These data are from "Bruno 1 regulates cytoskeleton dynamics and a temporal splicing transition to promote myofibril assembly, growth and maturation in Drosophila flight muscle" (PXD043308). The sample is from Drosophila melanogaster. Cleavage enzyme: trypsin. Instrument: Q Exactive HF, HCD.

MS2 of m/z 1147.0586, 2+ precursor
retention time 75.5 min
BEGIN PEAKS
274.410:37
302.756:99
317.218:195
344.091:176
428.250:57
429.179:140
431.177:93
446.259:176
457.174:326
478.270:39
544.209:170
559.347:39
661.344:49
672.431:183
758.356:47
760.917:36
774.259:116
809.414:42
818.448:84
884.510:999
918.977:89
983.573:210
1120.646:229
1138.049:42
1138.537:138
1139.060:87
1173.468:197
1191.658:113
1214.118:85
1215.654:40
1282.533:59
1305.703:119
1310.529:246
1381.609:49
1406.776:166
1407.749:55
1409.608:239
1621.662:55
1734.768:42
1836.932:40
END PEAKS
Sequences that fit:
1. C(+39.99)AEISDDITNAHVPDLIEGLK | 70%
Precursor neutral mass: 2292.103 Da
Fragment ions: 317.22 = y(3); 344.09 = b(3); 428.25 = y(4)-H2O; 429.18 = a(4); 431.18 = int. ISDD; 446.26 = y(4); 457.17 = b(4); 544.21 = b(5); 559.35 = y(5); 672.43 = y(6); 774.26 = b(7); 809.41 = y(15)-NH3^2; 884.51 = y(8); 918.98 = y(17)^2; 983.57 = y(9); 1120.65 = y(10); 1138.05 = precursor-H2O^2; 1138.54 = precursor-NH3^2; 1173.47 = b(11); 1191.66 = y(11); 1282.53 = a(12); 1305.70 = y(12); 1310.53 = b(12); 1381.61 = a(13); 1406.78 = y(13); 1409.61 = b(13); 1621.66 = b(15); 1734.77 = b(16); 1836.93 = y(17)